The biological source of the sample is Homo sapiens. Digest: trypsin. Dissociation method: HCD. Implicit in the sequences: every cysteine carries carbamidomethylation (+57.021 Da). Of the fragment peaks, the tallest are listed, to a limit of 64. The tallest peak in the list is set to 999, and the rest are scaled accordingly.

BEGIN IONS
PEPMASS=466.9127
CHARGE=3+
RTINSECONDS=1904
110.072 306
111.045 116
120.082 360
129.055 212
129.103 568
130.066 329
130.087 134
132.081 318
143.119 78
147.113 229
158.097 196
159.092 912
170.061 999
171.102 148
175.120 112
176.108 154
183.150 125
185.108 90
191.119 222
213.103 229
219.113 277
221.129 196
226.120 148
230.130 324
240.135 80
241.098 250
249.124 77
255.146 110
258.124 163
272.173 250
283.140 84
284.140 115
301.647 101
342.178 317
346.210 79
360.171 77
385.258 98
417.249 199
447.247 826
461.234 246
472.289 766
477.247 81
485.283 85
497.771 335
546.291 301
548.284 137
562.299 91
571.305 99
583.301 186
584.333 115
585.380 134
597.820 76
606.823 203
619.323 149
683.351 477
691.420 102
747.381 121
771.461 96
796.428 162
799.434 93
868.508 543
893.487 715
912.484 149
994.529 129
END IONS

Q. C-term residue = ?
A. Lysine, written K.

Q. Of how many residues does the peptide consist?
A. 12 residues.

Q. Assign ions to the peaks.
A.
ion	m/z
y1+	147.113
y3+	346.210
y4+	417.249
y5+	546.291
y6+	683.351
y6++	342.178
y7+	796.428
y8+	893.487
y8++	447.247
y9+	994.529
y9++	497.771
y10++	571.305
y11++	606.823
b2+	258.124
y1-H2O+	129.103
y1-NH3+	130.087
y10-H2O++	562.299
y11-H2O++	597.820
a2+	230.130
precursor-NH3+++	461.234
int(AF-CO)	191.119
int(AF)	219.113
int(FT-CO)	221.129
int(FT)	249.124
int(PLHE)	477.247
int(PLHEA)	548.284
int(PLHEAA)	619.323
imm H	110.072
imm F	120.082
imm W	159.092

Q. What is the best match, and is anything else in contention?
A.
1) WAFTPLHEAAQK, 99%

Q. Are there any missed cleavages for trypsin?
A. None were missed.

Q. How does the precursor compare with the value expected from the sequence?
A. m/z (calc) = 466.9103; error = +5.1 ppm.

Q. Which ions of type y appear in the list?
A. y1, y3, y4, y5, y6, y7, y8, y9, y10 and y11.

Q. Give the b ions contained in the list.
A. b2.